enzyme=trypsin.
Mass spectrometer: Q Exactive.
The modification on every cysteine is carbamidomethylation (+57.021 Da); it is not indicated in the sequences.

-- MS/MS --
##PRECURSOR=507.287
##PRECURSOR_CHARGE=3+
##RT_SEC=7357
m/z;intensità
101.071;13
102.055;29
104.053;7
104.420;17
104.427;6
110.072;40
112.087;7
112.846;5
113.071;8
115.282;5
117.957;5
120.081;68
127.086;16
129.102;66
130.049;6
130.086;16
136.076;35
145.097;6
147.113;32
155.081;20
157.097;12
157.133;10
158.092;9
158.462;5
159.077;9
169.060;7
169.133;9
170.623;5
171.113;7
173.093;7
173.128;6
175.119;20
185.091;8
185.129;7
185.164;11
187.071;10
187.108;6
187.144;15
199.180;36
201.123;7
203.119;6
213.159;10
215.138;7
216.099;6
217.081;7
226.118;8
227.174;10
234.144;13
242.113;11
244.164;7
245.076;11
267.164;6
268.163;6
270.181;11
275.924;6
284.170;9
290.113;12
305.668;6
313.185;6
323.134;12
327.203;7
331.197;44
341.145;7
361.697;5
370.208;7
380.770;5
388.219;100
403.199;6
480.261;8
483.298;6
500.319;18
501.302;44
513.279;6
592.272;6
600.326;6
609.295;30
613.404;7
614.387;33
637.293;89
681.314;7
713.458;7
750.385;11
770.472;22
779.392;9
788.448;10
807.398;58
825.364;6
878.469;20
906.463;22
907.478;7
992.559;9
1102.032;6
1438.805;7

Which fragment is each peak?
147.113 is y1 | 234.144 is y2 | 331.197 is y3 | 388.219 is y4 | 501.302 is y5 | 614.387 is y6 | 713.458 is y7 | 770.472 is y8 | 637.293 is b5 | 750.385 is b6 | 807.398 is b7 | 906.463 is b8 | 129.102 is y1-H2O | 130.086 is y1-NH3 | 313.185 is y3-H2O | 157.097 is y3-H2O²⁺ | 370.208 is y4-H2O | 483.298 is y5-H2O | 609.295 is a5 | 878.469 is a8 | 242.113 is internal-GPS | 268.163 is internal-IGP | 270.181 is internal-IGV | 102.055 is E immonium | 112.087 is R-NH3 immonium | 136.076 is Y immonium

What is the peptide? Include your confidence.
{"RYTSEIGVIIGPSK": 0.99}

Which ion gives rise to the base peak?
m/z 388.219 is assigned as y4, that is, the last 4 residues (GPSK), charge 1+.